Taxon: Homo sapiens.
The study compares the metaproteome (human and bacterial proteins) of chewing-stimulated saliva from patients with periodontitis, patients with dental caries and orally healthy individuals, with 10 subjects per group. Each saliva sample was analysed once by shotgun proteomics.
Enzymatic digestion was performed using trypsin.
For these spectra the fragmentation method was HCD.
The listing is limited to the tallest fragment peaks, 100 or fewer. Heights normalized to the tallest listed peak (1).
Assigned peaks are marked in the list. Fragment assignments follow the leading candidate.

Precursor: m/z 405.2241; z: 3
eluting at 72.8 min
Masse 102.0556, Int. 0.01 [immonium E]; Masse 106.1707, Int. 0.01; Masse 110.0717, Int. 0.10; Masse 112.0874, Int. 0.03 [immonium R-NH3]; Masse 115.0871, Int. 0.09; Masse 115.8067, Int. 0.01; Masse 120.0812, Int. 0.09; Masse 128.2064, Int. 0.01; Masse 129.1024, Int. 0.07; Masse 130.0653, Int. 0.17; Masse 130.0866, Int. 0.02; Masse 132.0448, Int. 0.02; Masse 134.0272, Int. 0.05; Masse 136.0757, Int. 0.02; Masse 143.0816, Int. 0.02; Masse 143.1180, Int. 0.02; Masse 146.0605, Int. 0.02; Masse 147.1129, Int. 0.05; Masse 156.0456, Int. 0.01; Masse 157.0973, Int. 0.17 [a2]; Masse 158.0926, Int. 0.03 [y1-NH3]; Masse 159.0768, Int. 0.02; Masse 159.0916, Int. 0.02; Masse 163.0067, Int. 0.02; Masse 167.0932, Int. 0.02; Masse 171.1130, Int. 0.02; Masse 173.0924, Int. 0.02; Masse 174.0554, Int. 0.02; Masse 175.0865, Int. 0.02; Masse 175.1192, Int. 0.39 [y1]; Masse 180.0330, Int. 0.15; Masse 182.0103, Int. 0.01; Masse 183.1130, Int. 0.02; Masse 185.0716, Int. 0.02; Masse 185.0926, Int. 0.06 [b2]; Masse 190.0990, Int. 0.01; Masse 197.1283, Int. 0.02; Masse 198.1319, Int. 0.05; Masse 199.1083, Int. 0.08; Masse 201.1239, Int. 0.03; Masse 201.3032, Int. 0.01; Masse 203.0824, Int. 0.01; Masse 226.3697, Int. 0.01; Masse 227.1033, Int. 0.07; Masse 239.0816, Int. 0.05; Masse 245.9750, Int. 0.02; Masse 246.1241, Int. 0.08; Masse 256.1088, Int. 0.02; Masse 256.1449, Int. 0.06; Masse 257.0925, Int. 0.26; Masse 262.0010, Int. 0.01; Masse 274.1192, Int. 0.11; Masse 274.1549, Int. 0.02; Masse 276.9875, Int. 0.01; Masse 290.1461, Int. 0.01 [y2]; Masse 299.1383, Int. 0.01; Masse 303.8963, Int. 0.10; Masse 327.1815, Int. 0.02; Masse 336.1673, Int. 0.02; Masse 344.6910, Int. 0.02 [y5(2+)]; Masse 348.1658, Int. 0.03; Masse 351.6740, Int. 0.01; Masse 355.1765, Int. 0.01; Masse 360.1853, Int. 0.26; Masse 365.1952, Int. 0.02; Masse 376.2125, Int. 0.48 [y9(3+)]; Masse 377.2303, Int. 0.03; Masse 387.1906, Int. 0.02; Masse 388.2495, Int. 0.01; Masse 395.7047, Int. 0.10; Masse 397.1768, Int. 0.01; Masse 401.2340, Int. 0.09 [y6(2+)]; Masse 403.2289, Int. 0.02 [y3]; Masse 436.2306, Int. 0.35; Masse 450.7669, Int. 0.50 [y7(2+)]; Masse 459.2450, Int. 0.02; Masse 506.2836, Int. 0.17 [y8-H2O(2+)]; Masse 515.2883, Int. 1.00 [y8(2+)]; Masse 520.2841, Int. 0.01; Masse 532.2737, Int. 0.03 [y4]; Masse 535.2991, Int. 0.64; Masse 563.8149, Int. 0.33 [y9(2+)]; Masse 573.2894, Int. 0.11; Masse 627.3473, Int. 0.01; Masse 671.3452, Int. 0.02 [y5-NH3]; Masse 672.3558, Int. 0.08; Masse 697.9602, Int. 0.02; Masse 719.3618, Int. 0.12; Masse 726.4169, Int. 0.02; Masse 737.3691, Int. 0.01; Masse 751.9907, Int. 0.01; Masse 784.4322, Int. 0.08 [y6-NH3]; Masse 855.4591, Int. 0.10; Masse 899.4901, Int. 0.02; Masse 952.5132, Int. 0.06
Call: SPEVLREIDR (0.99)
Chemical formula: C51H88N16O18; Monoisotopic mass: 1212.6463 Da; Intensity explained: 44%; Bond coverage: 9 of 9; Protein match: Envoplakin (EVPL, Q92817); Organism: Homo sapiens; Observed mass: 1212.650 Da; Residues the ladder does not order: none